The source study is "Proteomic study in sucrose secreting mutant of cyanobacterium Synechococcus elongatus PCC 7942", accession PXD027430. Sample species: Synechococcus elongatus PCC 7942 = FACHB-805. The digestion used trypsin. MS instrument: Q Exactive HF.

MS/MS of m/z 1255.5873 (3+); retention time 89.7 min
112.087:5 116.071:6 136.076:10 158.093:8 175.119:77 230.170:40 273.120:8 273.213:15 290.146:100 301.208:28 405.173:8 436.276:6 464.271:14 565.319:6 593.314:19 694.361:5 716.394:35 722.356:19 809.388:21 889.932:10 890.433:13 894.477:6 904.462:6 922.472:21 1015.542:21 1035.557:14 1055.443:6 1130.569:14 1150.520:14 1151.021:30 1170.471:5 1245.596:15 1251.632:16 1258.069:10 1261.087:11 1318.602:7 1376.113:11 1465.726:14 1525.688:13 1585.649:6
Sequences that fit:
  (+229.16)-AYEESLLTDVDGGYEDRVYDDDLADVVIDDR (confident)
Mods: a TMT 6/10/11-plex tag on the N-terminus
Mass error: -0.7 ppm
Intensity explained: 89%
Bonds covered: 17 of 30
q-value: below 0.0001
Annotated peaks:
112.087 5 imm R-NH3
116.071 6 ?
136.076 10 imm Y
158.093 8 y1-NH3
175.119 77 y1
230.170 40 intact tag
273.120 8 y2-NH3
273.213 15 a1
290.146 100 y2
301.208 28 b1
405.173 8 y3
436.276 6 a2
464.271 14 b2
565.319 6 a3
593.314 19 b3
694.361 5 a4
716.394 35 y6
722.356 19 b4
809.388 21 b5
889.932 10 y15++
890.433 13 y15++ M+1
894.477 6 a6
904.462 6 b6-H2O
922.472 21 b6
1015.542 21 y9
1035.557 14 b7
1055.443 6 ?
1130.569 14 y10
1150.520 14 y20++
1151.021 30 y20++ M+1
1170.471 5 ?
1245.596 15 y11
1251.632 16 b9
1258.069 10 ?
1261.087 11 ?
1318.602 7 ?
1376.113 11 ?
1465.726 14 b11
1525.688 13 ?
1585.649 6 ?